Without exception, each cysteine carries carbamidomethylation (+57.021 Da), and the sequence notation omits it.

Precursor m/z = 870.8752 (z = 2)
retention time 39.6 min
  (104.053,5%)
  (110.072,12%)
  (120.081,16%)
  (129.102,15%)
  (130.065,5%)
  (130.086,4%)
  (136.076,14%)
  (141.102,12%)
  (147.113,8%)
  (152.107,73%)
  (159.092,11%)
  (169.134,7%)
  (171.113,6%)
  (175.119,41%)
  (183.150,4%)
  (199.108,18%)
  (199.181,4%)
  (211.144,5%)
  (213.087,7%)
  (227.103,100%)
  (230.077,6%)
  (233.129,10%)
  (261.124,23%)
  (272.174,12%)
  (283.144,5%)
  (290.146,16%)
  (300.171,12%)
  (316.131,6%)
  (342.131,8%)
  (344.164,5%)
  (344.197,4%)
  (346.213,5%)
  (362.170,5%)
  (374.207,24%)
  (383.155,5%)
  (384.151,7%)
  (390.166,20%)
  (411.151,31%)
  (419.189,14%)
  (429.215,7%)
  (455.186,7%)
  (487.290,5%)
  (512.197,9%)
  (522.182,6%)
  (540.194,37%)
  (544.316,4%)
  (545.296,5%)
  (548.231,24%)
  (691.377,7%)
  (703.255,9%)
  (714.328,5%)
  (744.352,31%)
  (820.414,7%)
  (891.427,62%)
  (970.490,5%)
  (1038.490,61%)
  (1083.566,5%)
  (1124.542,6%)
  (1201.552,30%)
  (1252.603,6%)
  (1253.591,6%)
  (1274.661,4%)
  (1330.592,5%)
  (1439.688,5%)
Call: (-17.03)-QSDPEYFFK(+68.03)EEDR, 0.99
Formula: C79H105N17O28; Calculated monoisotopic mass: 1739.7315 Da; Error: +2.5 ppm; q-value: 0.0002; Protein: Tyrosine--tRNA ligase (tyrS, P0AGK0); Residues: 391-403; Taxon: Escherichia coli; Observed mass: 1739.736 Da; Order taken from the database: Q1-D3
Ion assignments:
120.08  imm. F
136.08  imm. Y
175.12  y1
199.11  internal PE-CO
213.09  internal DP
227.10  internal PE
290.15  y2
342.13  internal DPE
344.20  internal FK(+68.03)
383.16  a4
390.17  internal PEY
411.15  b4
419.19  y3
512.20  a5
522.18  b5-H2O
540.19  b5
548.23  y4
703.26  b6
714.33  y10²⁺
744.35  y5
891.43  y6
1038.49  y7
1201.55  y8
1330.59  y9

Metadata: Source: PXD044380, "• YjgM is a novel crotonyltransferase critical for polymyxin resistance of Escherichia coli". Derived from Escherichia coli. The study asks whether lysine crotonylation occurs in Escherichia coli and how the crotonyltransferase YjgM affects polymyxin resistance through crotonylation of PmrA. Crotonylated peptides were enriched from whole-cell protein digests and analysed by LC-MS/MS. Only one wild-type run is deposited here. Experimental condition: material: whole-cell protein; genotype: wild type; extract: crotonyl-lysine peptide enrichment. Digestion protease: trypsin. For these measurements the instrument was Q Exactive and fragmentation was done by HCD.